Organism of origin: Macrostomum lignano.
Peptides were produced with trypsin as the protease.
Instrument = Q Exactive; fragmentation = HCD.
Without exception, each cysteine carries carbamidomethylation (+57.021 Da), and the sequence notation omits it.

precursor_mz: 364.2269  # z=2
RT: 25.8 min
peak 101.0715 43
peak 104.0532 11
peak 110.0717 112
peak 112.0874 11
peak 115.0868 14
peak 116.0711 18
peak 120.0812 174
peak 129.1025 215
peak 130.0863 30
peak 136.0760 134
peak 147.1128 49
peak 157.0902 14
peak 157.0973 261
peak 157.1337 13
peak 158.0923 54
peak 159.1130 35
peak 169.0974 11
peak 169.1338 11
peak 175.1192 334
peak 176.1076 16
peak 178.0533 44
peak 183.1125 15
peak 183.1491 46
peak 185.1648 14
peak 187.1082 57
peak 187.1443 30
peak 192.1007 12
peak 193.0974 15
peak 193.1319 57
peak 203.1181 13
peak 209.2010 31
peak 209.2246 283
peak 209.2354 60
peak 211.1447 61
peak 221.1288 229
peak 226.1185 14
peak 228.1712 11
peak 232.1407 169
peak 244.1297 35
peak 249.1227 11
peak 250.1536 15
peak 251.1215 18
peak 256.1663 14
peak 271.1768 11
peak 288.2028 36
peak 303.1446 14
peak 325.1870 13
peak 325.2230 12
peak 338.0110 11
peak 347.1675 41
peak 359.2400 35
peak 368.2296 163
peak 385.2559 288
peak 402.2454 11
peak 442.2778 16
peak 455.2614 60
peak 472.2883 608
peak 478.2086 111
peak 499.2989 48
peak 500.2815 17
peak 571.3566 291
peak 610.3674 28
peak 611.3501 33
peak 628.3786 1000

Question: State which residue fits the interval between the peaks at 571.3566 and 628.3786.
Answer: The interval measures 57.0220 and matches glycine (G), residue mass 57.0215.

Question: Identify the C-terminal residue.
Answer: The residue is arginine (R).

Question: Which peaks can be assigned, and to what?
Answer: imm. R-NH3 112.09, a2 129.10, b2 157.10, y1-NH3 158.09, VS-CO internal 159.11, VS-H2O internal 169.10, y1 175.12, PL-CO internal 183.15, VS internal 187.11, PL internal 211.14, GVS-H2O internal 226.12, a3 228.17, GVS internal 244.13, b3 256.17, y2-NH3 271.18, y2 288.20, b4-H2O 325.19, y3-NH3 368.23, y3 385.26, y4-NH3 455.26, y4 472.29, y5 571.36, y6-H2O 610.37, y6-NH3 611.35, y6 628.38

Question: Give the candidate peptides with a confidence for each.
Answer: VGVSPLR
Estimated confidence: very strong, 99%

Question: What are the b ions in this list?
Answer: b2 and b3.

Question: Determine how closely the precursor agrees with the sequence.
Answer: The m/z should be 364.2267 in theory, so the error is +0.6 ppm.